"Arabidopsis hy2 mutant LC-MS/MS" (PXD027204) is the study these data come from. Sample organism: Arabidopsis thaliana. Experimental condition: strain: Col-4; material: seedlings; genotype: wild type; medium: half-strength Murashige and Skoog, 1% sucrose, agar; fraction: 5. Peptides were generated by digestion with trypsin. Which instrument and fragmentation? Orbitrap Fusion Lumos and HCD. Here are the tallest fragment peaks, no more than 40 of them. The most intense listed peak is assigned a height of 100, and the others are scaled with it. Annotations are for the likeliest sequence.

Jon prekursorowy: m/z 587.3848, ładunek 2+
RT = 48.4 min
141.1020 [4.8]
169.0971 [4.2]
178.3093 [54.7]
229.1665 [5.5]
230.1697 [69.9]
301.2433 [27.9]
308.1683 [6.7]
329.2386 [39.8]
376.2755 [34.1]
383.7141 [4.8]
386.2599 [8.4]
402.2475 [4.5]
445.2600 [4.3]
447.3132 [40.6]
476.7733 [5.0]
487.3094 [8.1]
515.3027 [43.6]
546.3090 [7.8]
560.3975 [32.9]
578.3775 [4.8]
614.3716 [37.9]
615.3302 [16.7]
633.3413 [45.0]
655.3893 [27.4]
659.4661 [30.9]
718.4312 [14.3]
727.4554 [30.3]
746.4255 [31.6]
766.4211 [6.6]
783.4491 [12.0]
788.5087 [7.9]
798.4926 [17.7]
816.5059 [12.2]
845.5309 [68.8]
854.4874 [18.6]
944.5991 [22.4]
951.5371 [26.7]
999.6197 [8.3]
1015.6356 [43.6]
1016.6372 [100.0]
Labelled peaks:
- 376.2755: y1+
- 447.3132: y2+
- 560.3975: y3+
- 659.4661: y4+
- 788.5087: y5+
- 845.5309: y6+
- 329.2386: b1+
- 386.2599: b2+
- 515.3027: b3+
- 614.3716: b4+
- 727.4554: b5+
- 798.4926: b6+
- 301.2433: a1+
- 487.3094: a3+
- 578.3775: p-H2O++
- 230.1697: intact tag
ID: (+229.16)-VGEVIAK(+229.16) (high)
Modified residues: a TMT 6/10/11-plex tag on the N-terminus and a TMT 6/10/11-plex tag on K7; Molecular formula: C48[13C]8H98N10[15N]2O14; Monoisotopic mass: 1172.7535 Da; Precursor error: +1.4 ppm; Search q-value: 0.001; Order taken from the database: none